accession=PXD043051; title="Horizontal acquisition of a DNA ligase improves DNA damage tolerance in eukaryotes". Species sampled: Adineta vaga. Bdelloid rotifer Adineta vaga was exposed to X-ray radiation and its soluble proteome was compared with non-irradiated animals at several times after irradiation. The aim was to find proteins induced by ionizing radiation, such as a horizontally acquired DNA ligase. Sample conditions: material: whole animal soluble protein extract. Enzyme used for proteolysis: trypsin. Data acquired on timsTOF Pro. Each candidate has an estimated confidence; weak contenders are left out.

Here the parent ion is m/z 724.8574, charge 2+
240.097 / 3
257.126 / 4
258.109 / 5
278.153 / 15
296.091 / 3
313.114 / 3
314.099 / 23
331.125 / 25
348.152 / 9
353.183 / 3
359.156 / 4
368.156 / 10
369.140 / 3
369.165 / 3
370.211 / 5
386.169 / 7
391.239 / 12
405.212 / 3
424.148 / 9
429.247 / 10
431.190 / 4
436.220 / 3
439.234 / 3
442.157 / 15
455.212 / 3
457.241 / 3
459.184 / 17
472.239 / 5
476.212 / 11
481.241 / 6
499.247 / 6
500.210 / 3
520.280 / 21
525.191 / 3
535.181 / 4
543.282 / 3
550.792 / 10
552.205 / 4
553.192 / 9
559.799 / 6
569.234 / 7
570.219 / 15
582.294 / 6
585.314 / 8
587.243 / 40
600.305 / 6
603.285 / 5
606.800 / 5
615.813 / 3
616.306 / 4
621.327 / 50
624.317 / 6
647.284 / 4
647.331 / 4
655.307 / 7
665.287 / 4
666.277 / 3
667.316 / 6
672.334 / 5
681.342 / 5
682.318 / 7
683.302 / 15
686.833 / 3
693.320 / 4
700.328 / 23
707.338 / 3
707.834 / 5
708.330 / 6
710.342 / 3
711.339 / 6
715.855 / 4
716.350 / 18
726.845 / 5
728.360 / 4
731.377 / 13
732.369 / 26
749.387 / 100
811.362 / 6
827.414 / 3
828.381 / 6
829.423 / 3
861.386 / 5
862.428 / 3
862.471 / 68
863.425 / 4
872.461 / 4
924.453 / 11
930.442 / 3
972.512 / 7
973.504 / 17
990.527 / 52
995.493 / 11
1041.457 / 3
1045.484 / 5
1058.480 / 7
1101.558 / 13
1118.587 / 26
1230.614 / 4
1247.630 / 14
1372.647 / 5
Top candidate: SNEQQIQTEIMK (near certain)
Modifications: none; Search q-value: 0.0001; Neutral mass: 1447.700 Da
Marked peaks: 240.097 = internal EQ-H2O, 257.126 = internal QQ, 258.109 = internal EQ, 278.153 = y2, 313.114 = b3-H2O, 314.099 = b3-NH3, 331.125 = b3, 359.156 = internal QTE, 368.156 = internal EQQ-H2O, 370.211 = internal QQI, 386.169 = internal EQQ, 391.239 = y3, 431.190 = a4, 442.157 = b4-NH3, 459.184 = b4, 472.239 = internal IQTE, 500.210 = internal NEQQ, 520.280 = y4, 550.792 = y9-H2O 2+, 559.799 = y9 2+, 569.234 = b5-H2O, 570.219 = b5-NH3, 587.243 = b5, 615.813 = y10-NH3 2+, 621.327 = y5, 624.317 = y10 2+, 672.334 = y11-H2O 2+, 681.342 = y11 2+, 682.318 = b6-H2O, 683.302 = b6-NH3, 700.328 = b6, 715.855 = parent-H2O 2+, 716.350 = parent-NH3 2+, 731.377 = y6-H2O, 749.387 = y6, 811.362 = b7-NH3, 828.381 = b7, 862.471 = y7, 972.512 = y8-H2O, 973.504 = y8-NH3, 990.527 = y8, 1041.457 = b9-NH3, 1058.480 = b9, 1101.558 = y9-NH3, 1118.587 = y9, 1230.614 = y10-NH3, 1247.630 = y10